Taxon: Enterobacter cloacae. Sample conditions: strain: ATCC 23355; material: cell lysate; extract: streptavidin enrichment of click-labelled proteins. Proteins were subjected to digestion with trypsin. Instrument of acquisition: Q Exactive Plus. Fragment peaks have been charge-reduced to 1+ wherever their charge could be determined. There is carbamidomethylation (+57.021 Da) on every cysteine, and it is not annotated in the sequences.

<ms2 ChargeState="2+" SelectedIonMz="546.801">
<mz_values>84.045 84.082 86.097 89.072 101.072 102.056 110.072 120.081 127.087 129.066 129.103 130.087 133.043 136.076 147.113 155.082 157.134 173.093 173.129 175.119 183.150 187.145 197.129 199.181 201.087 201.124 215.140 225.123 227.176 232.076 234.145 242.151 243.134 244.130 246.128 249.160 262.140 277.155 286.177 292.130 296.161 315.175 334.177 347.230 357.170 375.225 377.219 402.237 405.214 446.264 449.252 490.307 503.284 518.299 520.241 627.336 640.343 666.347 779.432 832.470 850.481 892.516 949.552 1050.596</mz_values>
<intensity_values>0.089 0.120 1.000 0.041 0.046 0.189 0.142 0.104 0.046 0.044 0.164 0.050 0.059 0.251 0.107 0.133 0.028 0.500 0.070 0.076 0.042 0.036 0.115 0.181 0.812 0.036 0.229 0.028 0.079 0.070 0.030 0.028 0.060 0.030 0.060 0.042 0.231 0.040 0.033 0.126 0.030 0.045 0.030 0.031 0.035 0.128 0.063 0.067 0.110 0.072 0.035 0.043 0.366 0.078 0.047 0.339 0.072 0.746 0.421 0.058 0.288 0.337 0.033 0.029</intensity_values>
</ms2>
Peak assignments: 147.113 = y1, 262.140 = y2, 375.225 = y3, 446.264 = y4, 503.284 = y5, 666.347 = y6, 779.432 = y7, 892.516 = y8, 201.087 = b2, 129.103 = y1-H2O, 130.087 = y1-NH3, 244.130 = y2-H2O, 296.161 = b3-H2O, 173.093 = a2, 286.177 = a3, 101.072 = int. GA-CO, 129.066 = int. GA, 199.181 = int. LL-CO, 215.140 = int. EL-CO, 225.123 = int. EL-H2O, 227.176 = int. LL, 242.151 = int. GAI, 243.134 = int. EL, 249.160 = int. LY-CO, 277.155 = int. LY, 292.130 = int. YGA, 334.177 = int. LYG, 405.214 = int. LYGA, 84.045 = immonium E-H2O, 84.082 = immonium K-NH3, 86.097 = immonium L/I, 102.056 = immonium E, 136.076 = immonium Y
Best match: AELLYGAIDK
Chance of being right: 0.99
Chemical formula: C50H81N11O16; Share of listed intensity explained: 74%; Cleavages seen: 8 of 9; From protein: Phosphoserine aminotransferase (serC, A0A7H8UIP9); Species: Enterobacter cloacae; Neutral mass: 1091.587 Da